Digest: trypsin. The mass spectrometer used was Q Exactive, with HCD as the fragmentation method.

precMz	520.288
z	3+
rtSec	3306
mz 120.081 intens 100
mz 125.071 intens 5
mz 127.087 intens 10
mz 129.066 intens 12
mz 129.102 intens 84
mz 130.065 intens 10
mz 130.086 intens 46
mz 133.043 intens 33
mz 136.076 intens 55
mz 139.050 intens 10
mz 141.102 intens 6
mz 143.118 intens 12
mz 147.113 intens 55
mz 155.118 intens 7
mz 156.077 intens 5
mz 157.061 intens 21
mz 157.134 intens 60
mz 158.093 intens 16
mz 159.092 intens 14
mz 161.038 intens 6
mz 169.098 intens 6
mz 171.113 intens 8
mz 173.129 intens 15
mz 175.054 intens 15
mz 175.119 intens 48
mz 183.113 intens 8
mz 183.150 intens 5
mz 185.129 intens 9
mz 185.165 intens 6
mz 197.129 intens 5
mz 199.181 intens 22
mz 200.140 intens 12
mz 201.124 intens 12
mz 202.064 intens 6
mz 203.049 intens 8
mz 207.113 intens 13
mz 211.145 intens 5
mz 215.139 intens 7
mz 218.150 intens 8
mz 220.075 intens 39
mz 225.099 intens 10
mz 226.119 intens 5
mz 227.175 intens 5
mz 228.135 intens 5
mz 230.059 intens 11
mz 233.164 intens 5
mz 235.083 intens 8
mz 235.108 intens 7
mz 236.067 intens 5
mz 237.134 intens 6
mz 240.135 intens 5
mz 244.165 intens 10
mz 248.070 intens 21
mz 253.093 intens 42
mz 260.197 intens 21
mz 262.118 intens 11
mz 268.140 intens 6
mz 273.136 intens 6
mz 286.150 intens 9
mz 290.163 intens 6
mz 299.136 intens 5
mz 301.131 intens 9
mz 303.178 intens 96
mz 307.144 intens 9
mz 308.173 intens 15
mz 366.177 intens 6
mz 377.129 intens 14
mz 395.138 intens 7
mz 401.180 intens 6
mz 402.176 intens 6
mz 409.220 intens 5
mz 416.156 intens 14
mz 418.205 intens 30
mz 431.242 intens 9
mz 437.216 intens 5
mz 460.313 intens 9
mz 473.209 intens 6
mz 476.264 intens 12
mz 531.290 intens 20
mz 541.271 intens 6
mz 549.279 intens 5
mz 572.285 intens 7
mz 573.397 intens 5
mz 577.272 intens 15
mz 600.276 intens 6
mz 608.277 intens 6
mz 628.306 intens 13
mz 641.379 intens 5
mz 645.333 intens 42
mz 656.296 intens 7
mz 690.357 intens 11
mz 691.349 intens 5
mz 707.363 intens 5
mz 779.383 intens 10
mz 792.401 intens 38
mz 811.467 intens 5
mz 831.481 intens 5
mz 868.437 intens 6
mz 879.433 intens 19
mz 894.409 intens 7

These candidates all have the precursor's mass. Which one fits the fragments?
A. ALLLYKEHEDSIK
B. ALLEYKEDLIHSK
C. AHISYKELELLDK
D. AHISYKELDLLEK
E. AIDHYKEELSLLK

E (AIDHYKEELSLLK). The matched b and y ions number 4 for A, 2 for B, 3 for C, 3 for D and 8 for E.

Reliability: very high, 99%
Interpreted peaks:
- 129.102: y_1-H2O
- 130.086: y_1-NH3
- 136.076: immonium Y
- 147.113: y_1
- 157.134: a_2
- 185.129: b_2
- 260.197: y_2
- 409.220: a_4
- 437.216: b_4
- 460.313: y_4
- 541.271: b_9-H2O 2+
- 572.285: a_5
- 573.397: y_5
- 600.276: b_5
- 831.481: y_7